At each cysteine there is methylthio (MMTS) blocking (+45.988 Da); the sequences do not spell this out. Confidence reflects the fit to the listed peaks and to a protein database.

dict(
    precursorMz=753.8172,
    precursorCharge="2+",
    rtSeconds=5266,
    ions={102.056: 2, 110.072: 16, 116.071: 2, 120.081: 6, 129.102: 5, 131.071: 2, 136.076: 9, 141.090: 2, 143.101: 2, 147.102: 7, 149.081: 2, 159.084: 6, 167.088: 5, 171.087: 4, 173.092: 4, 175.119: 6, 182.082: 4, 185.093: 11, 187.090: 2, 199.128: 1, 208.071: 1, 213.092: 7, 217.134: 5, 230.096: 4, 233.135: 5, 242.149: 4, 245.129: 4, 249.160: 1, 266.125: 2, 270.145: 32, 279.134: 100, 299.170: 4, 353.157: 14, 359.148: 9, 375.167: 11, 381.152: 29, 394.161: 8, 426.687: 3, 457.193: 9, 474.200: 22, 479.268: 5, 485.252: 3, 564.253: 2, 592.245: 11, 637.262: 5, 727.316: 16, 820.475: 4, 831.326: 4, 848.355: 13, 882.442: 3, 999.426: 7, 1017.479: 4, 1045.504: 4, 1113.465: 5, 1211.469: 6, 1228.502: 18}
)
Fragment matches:
mz,ion
182.082,y1 +Y
279.134,y2 +P
394.161,y3 +D
381.152,b4
592.245,b6 +PN
426.687,b8^2 +YP
999.426,b9 +F
1113.465,b10 +N
1228.502,b11 +D
637.262,y5-18
1211.469,b11-17
353.157,a4
564.253,a6
217.134,int(PF-28)
245.129,int(PF)
266.125,int(AGH)
375.167,int(PNY)
474.200,int(PFND)
110.072,immonium H
120.081,immonium F
136.076,immonium Y
Suggested sequence: DAGHPNYPFNDPY [confident, 99%]
Chemical formula: C69H87N17O22
Monoisotopic mass: 1505.6212 Da
Intensity explained: 59%
Bonds covered: 7 of 12

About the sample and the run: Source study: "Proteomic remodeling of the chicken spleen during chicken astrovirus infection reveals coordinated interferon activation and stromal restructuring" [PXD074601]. The specimen is from Gallus gallus. Sample conditions: strain: specific-pathogen-free White Leghorn; material: spleen; time: 4 days post-infection. The protein sample was treated with trypsin for digestion. Spectra were acquired on Q Exactive.